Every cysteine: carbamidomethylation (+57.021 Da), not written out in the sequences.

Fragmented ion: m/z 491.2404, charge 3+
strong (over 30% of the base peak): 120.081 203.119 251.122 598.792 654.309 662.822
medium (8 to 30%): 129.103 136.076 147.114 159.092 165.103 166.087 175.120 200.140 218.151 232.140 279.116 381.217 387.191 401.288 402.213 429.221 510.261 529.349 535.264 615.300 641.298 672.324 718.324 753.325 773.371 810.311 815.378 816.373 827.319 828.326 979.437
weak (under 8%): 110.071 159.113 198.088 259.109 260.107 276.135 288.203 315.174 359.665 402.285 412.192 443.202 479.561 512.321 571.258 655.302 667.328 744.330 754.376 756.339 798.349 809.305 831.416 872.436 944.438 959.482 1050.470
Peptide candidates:
* FQGRNDLMEYAK | 0.99
Chemical formula: C64H98N18O20S
Calculated mass: 1470.6925 Da
Intensity explained: 45%
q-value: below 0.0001
Neutral mass: 1470.699 Da
Order not shown by the fragments: G3-D6
Marked peaks: 120.081 -> imm(F); 129.103 -> y1-H2O+; 136.076 -> imm(Y); 147.114 -> y1+; 200.140 -> y2-H2O+; 218.151 -> y2+; 259.109 -> b2-NH3+; 276.135 -> b2+; 359.665 -> b6++; 381.217 -> y3+; 443.202 -> internal GRND; 510.261 -> y4+; 598.792 -> y10++; 641.298 -> y5+; 654.309 -> y11-NH3++; 662.822 -> y11++; 718.324 -> b6+; 754.376 -> y6+; 831.416 -> b7+; 944.438 -> b8-H2O+

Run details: Proteins were cut into peptides with trypsin. MS2 spectra: HCD, acquired on Orbitrap Fusion Lumos.